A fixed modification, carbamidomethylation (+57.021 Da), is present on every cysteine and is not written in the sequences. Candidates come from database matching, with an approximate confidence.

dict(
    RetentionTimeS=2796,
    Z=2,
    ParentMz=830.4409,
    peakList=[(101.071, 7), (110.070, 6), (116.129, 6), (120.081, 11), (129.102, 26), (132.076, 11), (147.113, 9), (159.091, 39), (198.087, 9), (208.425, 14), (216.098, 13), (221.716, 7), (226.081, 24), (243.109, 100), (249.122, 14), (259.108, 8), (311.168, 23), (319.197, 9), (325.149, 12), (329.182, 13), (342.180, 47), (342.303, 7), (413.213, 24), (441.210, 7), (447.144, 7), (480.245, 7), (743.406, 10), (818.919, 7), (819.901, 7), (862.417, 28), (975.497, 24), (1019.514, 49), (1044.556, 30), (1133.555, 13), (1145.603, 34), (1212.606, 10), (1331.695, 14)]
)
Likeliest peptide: QSIWTSTISSHLATK
Confidence: 0.99
Runners-up: n/a
PTMs: none; Mass error: +2.7 ppm; Explained intensity: 26%; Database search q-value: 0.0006; Organism: Homo sapiens; Order not shown by the fragments: Q1-S2, W4-I8, S9-L12, A13-T14
Fragment matches:
101.071,a1+
110.070,immonium H
129.102,y1-H2O+
147.113,y1+
159.091,immonium W
198.087,b2-H2O+
216.098,b2+
311.168,b3-H2O+
319.197,y3+
329.182,b3+
743.406,y7+
1331.695,y12+

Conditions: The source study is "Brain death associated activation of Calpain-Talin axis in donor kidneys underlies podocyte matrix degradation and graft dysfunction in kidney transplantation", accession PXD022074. Sample organism: Homo sapiens. Experimental condition: run type: fraction series; material: kidney cortex biopsy, pooled; fraction: gel slice 20. Digest: trypsin. Note that the instrument was Q Exactive HF.